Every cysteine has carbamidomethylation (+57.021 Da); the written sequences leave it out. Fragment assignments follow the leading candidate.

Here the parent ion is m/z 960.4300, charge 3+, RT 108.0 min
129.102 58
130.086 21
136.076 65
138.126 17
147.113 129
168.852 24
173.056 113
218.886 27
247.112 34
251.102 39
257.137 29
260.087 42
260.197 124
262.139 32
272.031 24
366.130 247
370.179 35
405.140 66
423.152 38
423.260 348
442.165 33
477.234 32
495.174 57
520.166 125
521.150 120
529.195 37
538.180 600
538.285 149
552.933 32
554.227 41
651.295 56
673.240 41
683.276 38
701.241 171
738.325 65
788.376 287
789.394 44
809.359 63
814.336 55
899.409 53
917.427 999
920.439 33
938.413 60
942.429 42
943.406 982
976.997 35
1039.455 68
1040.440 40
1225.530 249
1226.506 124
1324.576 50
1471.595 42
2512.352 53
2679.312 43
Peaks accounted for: 147.11 [y1], 262.14 [y2], 477.23 [y4], 651.30 [y6], 738.33 [y7], 809.36 [y8], 938.41 [y9], 1039.46 [y10], 1225.53 [y12], 1324.58 [y13], 1471.60 [y14], 129.10 [y1-H2O], 130.09 [y1-NH3]
Suggested sequence: ETASQTTSSEISSVM(+15.99)VGETEASSSSQDK [90%]
PTMs: oxidation on M15 | Monoisotopic mass: 2878.2510 Da | Mass error: +6.0 ppm | Source protein: Serine/threonine-protein phosphatase 4 regulatory subunit 2 (PPP4R2, Q9NY27) | Position in protein: 258-285 | Species: Homo sapiens | Residues whose order the peaks leave open: E1-V14, G17-E18, S25-Q26

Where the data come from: Sample organism: Homo sapiens. Conditions of this sample: strain: HEK293T; material: cells; method: Q Exactive, data-dependent MS/MS. The digest was prepared with trypsin. The fragments were produced by HCD.